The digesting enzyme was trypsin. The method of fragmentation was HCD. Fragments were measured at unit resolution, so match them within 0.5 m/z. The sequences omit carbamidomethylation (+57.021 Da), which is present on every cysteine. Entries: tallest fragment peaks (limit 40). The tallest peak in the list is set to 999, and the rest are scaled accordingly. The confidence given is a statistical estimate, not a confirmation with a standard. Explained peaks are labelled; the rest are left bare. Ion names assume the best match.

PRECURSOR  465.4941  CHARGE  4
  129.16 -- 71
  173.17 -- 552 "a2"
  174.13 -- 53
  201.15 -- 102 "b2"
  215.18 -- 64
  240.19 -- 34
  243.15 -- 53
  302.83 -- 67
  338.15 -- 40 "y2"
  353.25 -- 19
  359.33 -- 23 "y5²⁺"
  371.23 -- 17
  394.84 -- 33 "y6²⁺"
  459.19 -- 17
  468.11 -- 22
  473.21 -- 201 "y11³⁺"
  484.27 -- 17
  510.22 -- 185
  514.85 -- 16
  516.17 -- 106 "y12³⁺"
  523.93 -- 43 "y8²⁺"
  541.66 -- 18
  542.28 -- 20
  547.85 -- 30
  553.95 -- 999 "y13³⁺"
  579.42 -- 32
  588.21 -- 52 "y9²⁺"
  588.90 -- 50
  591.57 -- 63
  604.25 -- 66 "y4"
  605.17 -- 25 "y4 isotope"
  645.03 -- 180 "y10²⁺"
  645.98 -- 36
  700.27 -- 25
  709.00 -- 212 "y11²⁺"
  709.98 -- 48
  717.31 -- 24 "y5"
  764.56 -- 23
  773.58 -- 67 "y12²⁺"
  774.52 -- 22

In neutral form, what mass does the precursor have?
Subtract 1.00728 from the m/z and multiply the result by 4: 1857.947 Da.

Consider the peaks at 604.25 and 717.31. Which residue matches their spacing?
Difference 113.06, in line with leucine or isoleucine (L/I) (residue mass 113.08).

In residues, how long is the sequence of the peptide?
Peptide length = 15 residues.

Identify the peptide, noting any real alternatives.
SLLEKLEEEALHEYR
Chance of being right: 99%

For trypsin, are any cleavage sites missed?
The sequence shows 1: after K5.

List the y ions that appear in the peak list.
y2, y4, y5, y6, y8, y9, y10, y11, y12 and y13.

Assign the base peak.
mz=553.95; ion=y13³⁺; description=the last 13 residues (LEKLEEEALHEYR), charge 3+